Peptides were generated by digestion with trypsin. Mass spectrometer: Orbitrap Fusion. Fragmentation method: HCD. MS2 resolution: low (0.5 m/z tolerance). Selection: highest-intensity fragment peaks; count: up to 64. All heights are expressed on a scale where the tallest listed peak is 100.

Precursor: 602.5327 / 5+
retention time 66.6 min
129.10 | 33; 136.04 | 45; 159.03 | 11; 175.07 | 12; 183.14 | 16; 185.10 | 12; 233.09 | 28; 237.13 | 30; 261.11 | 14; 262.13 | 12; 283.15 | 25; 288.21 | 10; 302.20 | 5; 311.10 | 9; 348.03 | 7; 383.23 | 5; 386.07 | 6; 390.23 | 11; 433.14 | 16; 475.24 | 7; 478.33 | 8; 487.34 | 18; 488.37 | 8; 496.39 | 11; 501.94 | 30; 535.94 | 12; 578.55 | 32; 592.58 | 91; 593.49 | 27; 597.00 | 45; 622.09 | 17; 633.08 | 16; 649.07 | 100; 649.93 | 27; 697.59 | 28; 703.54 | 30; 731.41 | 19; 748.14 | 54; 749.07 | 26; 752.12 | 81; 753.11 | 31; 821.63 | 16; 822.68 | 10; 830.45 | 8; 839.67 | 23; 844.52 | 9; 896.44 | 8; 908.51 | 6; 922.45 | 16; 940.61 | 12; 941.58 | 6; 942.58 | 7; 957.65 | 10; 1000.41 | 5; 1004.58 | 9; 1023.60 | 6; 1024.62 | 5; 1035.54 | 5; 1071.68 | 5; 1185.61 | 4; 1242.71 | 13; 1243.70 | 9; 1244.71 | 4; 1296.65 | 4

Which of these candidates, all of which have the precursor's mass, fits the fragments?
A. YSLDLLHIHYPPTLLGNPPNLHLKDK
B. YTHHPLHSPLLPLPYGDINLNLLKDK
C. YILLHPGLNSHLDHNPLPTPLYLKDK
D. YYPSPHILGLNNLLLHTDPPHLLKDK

It's B: YTHHPLHSPLLPLPYGDINLNLLKDK. Series b and y, matched ions: 10 for A, 18 for B, 3 for C and 4 for D.

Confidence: 99%
Ions assigned: 390.23 -> y3, 957.65 -> y8, 1185.61 -> y10, 1242.71 -> y11, 622.09 -> y11^2, 703.54 -> y12^2, 752.12 -> y13^2, 501.94 -> y13^3, 487.34 -> b8^2, 592.58 -> b10^2, 1296.65 -> b11, 649.07 -> b11^2, 697.59 -> b12^2, 129.10 -> y1-H2O, 940.61 -> y8-NH3, 731.41 -> b6-H2O, 237.13 -> a2, 535.94 -> b9^2 or y9^2, 136.04 -> immonium Y, 941.58 -> y8-NH3 isotope, 1243.70 -> y11 isotope